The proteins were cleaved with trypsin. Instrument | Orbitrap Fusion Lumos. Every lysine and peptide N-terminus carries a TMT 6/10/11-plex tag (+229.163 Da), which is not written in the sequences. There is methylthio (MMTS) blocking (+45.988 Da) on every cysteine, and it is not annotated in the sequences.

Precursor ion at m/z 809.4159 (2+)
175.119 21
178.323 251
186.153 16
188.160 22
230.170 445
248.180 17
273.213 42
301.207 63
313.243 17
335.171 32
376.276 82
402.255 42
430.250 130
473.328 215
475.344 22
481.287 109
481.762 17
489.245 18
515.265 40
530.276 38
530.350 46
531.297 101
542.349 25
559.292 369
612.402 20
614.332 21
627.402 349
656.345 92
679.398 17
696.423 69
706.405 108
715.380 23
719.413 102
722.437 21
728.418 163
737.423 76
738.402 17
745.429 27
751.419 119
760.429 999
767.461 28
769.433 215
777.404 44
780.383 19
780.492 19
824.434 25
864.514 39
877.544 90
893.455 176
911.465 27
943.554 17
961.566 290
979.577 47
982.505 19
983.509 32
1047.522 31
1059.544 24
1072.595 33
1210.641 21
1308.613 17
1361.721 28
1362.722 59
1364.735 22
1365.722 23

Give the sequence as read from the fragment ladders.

The 2+ precursor at m/z 809.4159 corresponds to a neutral mass of 1616.817 Da.

Start at 19.018 (water plus a proton) and follow the y series from the C-terminus:
y1 376.276: +357.258 = K(+229.16)
y2 473.328: +97.052 = P
y3 530.350: +57.022 = G
y4 627.402: +97.052 = P
y(n) 1059.544: +432.142 = a gap, left open
Gap from the last y ion to MH+: 558.28 = a gap, left open

b series, reading in from the N-terminus, initial value a proton (1.007):
b1 301.207: +300.200 = A with the terminal +229.16
b2 430.250: +129.043 = E
b3 559.292: +129.042 = E
b4 656.345: +97.053 = P
b6 824.434: +168.089 = a gap, perhaps A + P

The complement of y 627.402 lies 167.00 from b 824.434: S(+79.97)

Together the steps give AEEP[168.089 Da]S(ph)PGPK, with each open stretch written as its mass.

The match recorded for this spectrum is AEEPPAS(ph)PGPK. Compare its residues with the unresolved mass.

168.089 = PA (calculated 168.090)
Total: 1616.822 Da calculated, 1616.817 Da from the precursor.

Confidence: 0.99
Interpreted peaks: 230.170 cleaved tag, 273.213 a1, 301.207 b1, 376.276 y1, 402.255 a2, 430.250 b2, 473.328 y2, 481.287 y8-H3PO4^2, 530.276 y8^2, 530.350 y3, 531.297 a3, 559.292 b3, 627.402 y4, 656.345 b4, 696.423 y5-H3PO4, 760.429 precursor-H3PO4^2, 767.461 y6-H3PO4, 824.434 b6, 864.514 y7-H3PO4, 893.455 b7-H3PO4, 961.566 y8-H3PO4, 1047.522 b9-H3PO4, 1059.544 y8